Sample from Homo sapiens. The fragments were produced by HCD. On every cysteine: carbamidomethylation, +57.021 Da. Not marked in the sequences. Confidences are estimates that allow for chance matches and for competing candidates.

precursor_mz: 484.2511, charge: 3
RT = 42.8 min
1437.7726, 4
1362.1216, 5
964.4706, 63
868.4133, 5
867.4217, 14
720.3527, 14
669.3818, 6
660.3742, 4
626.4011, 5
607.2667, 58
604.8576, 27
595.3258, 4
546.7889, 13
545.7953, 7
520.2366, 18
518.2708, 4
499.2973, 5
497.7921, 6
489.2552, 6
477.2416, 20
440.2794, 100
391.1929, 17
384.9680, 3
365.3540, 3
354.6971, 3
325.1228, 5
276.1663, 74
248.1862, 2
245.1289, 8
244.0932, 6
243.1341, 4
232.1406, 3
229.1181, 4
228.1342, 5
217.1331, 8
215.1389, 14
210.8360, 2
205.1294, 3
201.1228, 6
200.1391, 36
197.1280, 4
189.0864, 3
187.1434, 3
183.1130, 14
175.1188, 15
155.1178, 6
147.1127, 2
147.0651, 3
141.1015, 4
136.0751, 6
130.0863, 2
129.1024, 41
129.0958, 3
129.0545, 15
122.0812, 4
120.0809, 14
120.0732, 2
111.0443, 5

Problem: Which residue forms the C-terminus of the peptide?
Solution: Arginine, written R.

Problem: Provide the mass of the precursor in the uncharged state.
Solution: 1449.731 Da, where the mass equals 3 times (m/z − 1.00728).

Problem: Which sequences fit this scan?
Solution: NLMKPFLSEDTR - confident, 99%

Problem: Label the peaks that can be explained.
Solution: y2 276.1663; y8 964.4706; y5 607.2667; a2 200.1391; y4 520.2366; y3 391.1929; y1 175.1188; F immonium 120.0809; y6 720.3527; int. LS-H2O 183.1130; y7 867.4217; y9^2 546.7889; int. PF-CO 217.1331; int. PF 245.1289; int. LS 201.1228; b2 228.1342